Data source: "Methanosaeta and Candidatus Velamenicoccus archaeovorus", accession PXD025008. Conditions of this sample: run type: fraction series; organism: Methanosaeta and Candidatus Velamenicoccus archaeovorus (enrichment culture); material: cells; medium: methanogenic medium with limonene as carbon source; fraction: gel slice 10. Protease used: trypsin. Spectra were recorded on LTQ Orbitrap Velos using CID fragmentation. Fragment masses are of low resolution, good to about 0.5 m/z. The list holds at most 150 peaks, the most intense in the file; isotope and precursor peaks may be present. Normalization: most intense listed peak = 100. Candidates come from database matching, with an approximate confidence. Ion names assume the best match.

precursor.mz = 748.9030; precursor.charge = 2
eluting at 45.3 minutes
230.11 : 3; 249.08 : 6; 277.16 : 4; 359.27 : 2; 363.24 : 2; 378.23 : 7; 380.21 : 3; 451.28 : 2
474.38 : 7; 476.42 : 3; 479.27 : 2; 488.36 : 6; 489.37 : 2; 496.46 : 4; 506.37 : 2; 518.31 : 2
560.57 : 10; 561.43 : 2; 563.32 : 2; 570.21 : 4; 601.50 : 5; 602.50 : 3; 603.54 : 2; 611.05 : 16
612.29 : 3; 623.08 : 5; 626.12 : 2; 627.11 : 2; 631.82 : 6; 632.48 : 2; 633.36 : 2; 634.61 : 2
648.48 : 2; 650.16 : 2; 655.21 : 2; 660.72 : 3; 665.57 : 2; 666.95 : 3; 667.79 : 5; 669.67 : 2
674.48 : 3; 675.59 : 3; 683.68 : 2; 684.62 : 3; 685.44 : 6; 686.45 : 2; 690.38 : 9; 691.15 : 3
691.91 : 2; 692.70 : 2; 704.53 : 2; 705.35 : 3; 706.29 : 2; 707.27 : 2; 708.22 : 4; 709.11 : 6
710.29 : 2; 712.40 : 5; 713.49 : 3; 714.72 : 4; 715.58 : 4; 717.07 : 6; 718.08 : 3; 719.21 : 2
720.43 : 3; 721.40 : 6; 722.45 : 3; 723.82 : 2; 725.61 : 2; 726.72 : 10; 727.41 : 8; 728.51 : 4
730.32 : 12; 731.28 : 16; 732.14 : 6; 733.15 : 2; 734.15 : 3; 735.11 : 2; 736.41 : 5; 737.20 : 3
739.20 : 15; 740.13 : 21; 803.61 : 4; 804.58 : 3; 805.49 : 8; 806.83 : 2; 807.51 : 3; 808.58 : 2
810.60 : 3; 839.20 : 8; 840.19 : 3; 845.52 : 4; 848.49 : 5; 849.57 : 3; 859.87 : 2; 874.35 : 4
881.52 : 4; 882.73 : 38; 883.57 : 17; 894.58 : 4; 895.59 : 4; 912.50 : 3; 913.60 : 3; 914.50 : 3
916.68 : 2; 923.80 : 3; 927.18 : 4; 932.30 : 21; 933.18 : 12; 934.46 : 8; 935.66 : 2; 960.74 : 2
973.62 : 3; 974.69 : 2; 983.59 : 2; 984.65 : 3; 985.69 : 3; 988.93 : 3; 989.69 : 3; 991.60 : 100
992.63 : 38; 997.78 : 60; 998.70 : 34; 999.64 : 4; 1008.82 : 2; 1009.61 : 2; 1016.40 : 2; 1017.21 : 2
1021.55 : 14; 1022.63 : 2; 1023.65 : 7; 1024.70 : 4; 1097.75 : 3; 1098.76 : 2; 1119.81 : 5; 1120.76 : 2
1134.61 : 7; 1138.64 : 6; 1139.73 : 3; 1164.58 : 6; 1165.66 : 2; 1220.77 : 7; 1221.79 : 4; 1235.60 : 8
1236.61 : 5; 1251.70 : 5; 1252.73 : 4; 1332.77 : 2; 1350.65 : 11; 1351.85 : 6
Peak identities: 474.38 is y4, 894.58 is y8, 991.60 is y9 +P, 560.57 is y10++ +K, 1220.77 is y11 +T, 611.05 is y11++, 277.16 is b2 +YL, 378.23 is b3 +T, 1023.65 is b9, 1138.64 is b10 +D, 1251.70 is b11 +L, 1350.65 is b12 +V, 730.32 is y7-NH3, 973.62 is y9-H2O, 488.36 is b4-H2O, 740.13 is p-H2O++, 992.63 is y9 13C, 1024.70 is b9 13C, 1139.73 is b10 13C, 1221.79 is y11 13C, 1252.73 is b11 13C, 1351.85 is b12 13C
Best match: YLTKPFSADDLVK (confidence 0.99)
PTMs: none | Formula: C70H109N15O21 | Explained intensity: 31% | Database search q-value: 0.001 | Precursor neutral mass: 1495.791 Da | Order taken from the database: Y1-L2, F6-D9